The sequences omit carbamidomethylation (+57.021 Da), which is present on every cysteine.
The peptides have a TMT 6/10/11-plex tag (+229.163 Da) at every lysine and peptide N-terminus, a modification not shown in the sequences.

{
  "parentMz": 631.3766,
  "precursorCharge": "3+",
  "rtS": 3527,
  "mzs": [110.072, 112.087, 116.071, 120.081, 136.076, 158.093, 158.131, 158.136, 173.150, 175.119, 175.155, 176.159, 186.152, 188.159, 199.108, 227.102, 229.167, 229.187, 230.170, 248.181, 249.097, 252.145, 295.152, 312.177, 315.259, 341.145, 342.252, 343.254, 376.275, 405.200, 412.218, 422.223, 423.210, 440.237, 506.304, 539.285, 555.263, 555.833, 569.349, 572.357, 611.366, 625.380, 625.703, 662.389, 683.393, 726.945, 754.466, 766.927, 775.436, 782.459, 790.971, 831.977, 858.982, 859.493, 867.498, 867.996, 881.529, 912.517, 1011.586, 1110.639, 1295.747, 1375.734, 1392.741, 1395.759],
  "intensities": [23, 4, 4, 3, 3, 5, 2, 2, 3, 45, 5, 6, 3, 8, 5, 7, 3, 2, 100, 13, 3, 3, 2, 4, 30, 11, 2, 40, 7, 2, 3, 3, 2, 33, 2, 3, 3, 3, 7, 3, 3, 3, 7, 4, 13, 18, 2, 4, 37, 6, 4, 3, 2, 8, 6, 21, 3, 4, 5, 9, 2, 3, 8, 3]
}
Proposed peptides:
- LPENVVVKDQHR	0.99
Error: +1.8 ppm
Share of listed intensity explained: 76%
Bonds covered: 10 of 11
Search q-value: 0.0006
Peptide ends: one end was not made by the enzyme
Order not shown by the fragments: P2-E3
Peaks accounted for:
y1: 175.119
y2: 312.177
y3: 440.237
y4: 555.263
y5: 912.517
y6: 1011.586
y6^2: 506.304
y7^2: 555.833
y9^2: 662.389
y11^2: 775.436
b1: 343.254
b3: 569.349
b4: 683.393
b5: 782.459
b6: 881.529
b9^2: 726.945
b10^2: 790.971
b11^2: 859.493
y1-NH3: 158.093
y2-NH3: 295.152
y3-H2O: 422.223
y3-NH3: 423.210
y11-NH3^2: 766.927
a1: 315.259
a5: 754.466
precursor-NH3^3: 625.703
int. PE-CO: 199.108
int. PE: 227.102
int. PEN: 341.145
int. PENVV: 539.285
int. VKD: 572.357
H immonium: 110.072
R-NH3 immonium: 112.087
tag ion: 230.170

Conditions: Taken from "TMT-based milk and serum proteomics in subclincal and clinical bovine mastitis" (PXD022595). Sampled organism(s): Bos taurus. Naturally occurring bovine mastitis was studied by quantifying milk and serum proteome changes in healthy cows, cows with subclinical mastitis and cows with clinical mastitis. Samples from individual cows were TMT sixplex labelled together with a pooled internal standard and analysed by shotgun LC-MS/MS; these runs are the serum sets. Protein cleavage by trypsin. Mass spectrometer used: Q Exactive.